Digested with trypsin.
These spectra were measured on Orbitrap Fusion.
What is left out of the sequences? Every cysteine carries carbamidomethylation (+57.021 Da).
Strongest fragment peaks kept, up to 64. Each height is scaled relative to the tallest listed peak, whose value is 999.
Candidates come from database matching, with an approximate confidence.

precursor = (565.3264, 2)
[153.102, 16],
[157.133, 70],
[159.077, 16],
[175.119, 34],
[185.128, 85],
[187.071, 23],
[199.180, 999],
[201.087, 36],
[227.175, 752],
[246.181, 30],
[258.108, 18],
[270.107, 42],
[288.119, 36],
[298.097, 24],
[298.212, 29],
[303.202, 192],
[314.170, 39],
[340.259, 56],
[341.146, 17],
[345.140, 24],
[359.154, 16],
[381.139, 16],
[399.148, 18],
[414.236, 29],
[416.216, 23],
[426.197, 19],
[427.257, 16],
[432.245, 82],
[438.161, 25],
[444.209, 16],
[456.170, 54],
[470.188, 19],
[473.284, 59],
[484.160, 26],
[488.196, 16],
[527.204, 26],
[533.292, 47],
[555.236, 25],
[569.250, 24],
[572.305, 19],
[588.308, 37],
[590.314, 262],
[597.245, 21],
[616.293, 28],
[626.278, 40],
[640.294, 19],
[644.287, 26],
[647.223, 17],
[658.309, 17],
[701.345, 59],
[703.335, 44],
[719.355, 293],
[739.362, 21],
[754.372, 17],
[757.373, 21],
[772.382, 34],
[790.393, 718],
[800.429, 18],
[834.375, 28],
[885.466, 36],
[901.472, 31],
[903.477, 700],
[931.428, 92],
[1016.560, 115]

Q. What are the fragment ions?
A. 246.181 (y2) | 303.202 (y3) | 432.245 (y4) | 533.292 (y5) | 590.314 (y6) | 719.355 (y7) | 790.393 (y8) | 903.477 (y9) | 1016.560 (y10) | 227.175 (b2) | 340.259 (b3) | 414.236 (y4-H2O) | 572.305 (y6-H2O) | 701.345 (y7-H2O) | 772.382 (y8-H2O) | 885.466 (y9-H2O) | 199.180 (a2) | 157.133 (int IA-CO) | 159.077 (int GT) | 185.128 (int IA) | 187.071 (int EG) | 201.087 (int AE) | 258.108 (int AEG) | 270.107 (int EGT-H2O) | 288.119 (int EGT) | 298.212 (int LIA) | 314.170 (int IAE) | 345.140 (int GTEG) | 359.154 (int AEGT) | 427.257 (int LIAE)

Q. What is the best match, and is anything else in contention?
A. {"ILIAEGTEGVK": 0.99}
Likely interfering peptide: YGECHLPMDDAQVR (3+), giving 175.119 (y1) | 473.284 (y4) | 588.308 (y5) | 647.223 (b5) | 703.335 (y6) | 834.375 (y7) | 931.428 (y8)